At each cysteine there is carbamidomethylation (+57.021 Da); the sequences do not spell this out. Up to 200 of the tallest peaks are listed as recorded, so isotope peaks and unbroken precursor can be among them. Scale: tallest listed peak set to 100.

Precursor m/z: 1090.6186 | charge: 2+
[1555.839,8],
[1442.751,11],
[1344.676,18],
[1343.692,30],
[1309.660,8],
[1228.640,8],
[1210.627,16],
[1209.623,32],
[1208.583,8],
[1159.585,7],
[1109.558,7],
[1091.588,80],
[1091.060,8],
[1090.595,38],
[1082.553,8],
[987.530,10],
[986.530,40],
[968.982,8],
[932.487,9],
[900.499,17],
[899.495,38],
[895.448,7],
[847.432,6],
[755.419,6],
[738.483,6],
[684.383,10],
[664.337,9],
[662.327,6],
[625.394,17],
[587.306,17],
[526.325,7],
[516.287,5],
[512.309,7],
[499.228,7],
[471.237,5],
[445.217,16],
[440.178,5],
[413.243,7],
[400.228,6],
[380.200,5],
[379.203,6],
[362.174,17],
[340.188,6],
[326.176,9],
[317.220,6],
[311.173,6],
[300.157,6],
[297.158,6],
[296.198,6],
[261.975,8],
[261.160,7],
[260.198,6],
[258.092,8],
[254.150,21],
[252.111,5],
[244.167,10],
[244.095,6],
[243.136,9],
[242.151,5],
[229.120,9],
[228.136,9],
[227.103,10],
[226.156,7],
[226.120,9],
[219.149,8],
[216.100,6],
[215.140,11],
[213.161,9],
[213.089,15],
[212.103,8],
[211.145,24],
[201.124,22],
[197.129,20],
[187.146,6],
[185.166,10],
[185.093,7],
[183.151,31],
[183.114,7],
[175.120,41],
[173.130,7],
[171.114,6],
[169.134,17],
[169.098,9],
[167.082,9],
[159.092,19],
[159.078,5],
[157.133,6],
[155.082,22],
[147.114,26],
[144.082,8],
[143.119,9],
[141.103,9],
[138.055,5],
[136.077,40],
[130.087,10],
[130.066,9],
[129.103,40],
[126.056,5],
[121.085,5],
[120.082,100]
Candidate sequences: {"LVIAEVLVDELSPESQGIIR": "fairly confident, 90%"}
PTMs: none | Calculated monoisotopic mass: 2179.2100 Da | Mass error: +5.8 ppm | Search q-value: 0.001 | Observed mass: 2179.223 Da | Order not shown by the fragments: L1-V2, I3-E5, E10-L11, P13-I19
Peak labels:
m/z 175.120: y1
m/z 185.166: a2
m/z 213.161: b2
m/z 526.325: b5
m/z 625.394: b6
m/z 738.483: b7
m/z 899.495: y8
m/z 900.499: y8 13C
m/z 986.530: y9
m/z 987.530: y9 13C
m/z 1228.640: y11
m/z 1343.692: y12
m/z 1442.751: y13
m/z 1555.839: y14

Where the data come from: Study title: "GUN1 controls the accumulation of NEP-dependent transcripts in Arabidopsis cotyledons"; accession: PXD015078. Organism: Arabidopsis thaliana. The sample: strain: Col-0; genotype: wild type; material: seedlings (cotyledons); treatment: none (no lincomycin); time: 6 days after sowing; extract: soluble protein fraction. The sample was digested using trypsin. The mass spectrometer used for acquisition was Q Exactive.